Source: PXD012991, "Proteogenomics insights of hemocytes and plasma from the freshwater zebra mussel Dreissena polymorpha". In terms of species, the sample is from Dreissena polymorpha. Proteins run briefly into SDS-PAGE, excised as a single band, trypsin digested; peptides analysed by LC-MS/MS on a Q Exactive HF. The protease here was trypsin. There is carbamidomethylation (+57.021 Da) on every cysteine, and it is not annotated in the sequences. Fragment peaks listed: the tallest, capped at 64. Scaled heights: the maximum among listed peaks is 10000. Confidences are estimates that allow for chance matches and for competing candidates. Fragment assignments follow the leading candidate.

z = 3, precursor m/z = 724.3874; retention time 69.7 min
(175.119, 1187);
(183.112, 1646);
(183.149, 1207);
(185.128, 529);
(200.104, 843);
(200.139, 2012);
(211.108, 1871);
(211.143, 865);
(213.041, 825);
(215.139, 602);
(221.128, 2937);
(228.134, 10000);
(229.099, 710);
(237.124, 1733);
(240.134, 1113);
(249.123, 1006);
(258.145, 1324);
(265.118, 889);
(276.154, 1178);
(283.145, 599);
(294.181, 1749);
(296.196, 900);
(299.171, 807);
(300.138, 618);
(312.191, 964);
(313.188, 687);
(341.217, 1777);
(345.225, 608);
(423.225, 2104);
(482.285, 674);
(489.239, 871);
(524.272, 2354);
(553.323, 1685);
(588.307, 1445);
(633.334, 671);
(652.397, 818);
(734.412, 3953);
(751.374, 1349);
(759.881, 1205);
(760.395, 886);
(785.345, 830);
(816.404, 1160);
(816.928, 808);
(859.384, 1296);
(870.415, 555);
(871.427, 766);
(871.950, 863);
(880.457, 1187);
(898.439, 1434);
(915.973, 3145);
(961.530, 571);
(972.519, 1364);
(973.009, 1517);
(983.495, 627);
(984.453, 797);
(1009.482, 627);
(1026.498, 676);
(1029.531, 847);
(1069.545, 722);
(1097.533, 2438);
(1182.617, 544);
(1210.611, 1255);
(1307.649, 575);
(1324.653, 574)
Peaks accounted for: 276.15: y2, 423.23: y3, 524.27: y4, 734.41: y6, 961.53: y8, 759.88: y13^2, 880.46: y15^2, 915.97: y16^2, 972.52: y17^2, 1029.53: y18^2, 228.13: b2, 341.22: b3, 1210.61: b11, 1324.65: b12, 258.15: y2-H2O, 751.37: y13-NH3^2, 871.95: y15-NH3^2, 211.11: b2-NH3, 1307.65: b12-NH3, 200.14: a2, 1182.62: a11, 183.15: int(LP-CO), 185.13: int(IA), 200.10: int(AQ), 211.14: int(LP), 215.14: int(LT), 221.13: int(TF-CO), 249.12: int(TF), 294.18: int(PLT-H2O), 299.17: int(NIA), 312.19: int(PLT), 313.19: int(IAQ), 588.31: int(PLTFE)
Candidate sequences:
- INIAQIGDRNDNLPLTFEK, confident, 99%
Mods: none
Monoisotopic mass: 2170.1382 Da
Cleavages seen: 11 of 18
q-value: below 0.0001
Source protein: Protein DD3-3 (DPMN_035789, A0A9D4MAC3)
Protein positions: 635-653
Precursor neutral mass: 2170.140 Da